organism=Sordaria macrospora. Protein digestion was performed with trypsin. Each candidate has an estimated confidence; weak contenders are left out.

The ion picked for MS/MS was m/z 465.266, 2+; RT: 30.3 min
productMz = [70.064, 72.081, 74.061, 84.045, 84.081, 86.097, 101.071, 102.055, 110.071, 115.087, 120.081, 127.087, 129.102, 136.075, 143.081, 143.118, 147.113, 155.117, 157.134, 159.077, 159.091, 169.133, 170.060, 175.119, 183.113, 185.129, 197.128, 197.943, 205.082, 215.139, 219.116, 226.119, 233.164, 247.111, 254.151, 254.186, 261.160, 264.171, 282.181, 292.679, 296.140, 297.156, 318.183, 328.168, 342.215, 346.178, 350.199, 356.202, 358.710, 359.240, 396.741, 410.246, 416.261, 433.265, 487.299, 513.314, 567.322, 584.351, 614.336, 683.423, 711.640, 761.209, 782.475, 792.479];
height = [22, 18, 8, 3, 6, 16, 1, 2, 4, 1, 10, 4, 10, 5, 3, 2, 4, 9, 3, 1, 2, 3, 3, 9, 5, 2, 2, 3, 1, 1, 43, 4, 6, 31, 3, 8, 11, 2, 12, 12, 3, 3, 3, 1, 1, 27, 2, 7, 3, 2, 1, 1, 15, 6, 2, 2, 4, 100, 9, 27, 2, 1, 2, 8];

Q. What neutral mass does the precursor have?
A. From (m/z − 1.00728) × 2 we get 928.517 Da.

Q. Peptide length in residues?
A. 8 residues.

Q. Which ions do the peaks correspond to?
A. 175.119 -> y1, 359.240 -> y3, 487.299 -> y4, 584.351 -> y5, 292.679 -> y5²⁺, 683.423 -> y6, 342.215 -> y6²⁺, 247.111 -> b2, 346.178 -> b3, 567.322 -> y5-NH3, 183.113 -> b2-CH4SO, 282.181 -> b3-CH4SO, 328.168 -> b3-H2O, 219.116 -> a2, 318.183 -> a3, 433.265 -> prec-CH4SO²⁺, 157.134 -> internal AL-CO, 169.133 -> internal VP-CO, 185.129 -> internal AL, 197.128 -> internal VP, 226.119 -> internal PQ, 297.156 -> internal PQA, 70.064 -> immonium P, 72.081 -> immonium V, 84.045 -> immonium Q-NH3, 86.097 -> immonium L/I, 101.071 -> immonium Q

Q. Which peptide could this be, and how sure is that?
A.
1. M(ox)VVPQALR: 0.99